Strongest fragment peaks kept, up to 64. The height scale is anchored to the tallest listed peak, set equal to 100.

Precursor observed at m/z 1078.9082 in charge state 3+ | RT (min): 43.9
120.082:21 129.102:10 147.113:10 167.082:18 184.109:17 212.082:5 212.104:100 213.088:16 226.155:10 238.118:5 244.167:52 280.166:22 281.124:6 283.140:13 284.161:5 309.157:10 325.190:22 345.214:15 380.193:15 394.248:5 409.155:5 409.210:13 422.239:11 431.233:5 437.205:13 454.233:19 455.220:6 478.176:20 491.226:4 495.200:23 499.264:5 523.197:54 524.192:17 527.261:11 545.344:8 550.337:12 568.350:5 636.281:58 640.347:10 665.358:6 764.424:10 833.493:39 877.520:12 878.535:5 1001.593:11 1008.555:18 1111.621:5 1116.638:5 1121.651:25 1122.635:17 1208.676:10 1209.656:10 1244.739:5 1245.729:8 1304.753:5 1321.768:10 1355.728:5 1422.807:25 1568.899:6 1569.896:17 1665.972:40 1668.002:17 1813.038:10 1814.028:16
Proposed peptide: C[+39.9949]PAPNLEGGPSVFIFPPNIKDVLMISLTPK 35%
Peak labels:
ion	m/z
Imm-F	120.082
y1-H2O	129.102
y1	147.113
internal-GGP	212.104
y2-H2O	226.155
y2	244.167
internal-APN	283.140
internal-PSV	284.161
internal-PPN	309.157
internal-PNL	325.190
y3	345.214
internal-PAPN	380.193
b4	409.155
internal-PPNI	422.239
internal-PSVF	431.233
internal-PNLE	454.233
a5	495.200
b5	523.197
internal-PPNIK	550.337
b6	636.281
internal-PPNIKD	665.358
y15 2+	833.493
y9	1001.593
y10	1116.638
y20-NH3 2+	1121.651
y11	1244.739
y14	1568.899
y15	1665.972
y16	1813.038
y16 isotope	1814.028

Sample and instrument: Digest: trypsin. Acquisition details: instrument Orbitrap Fusion Lumos, fragmentation HCD.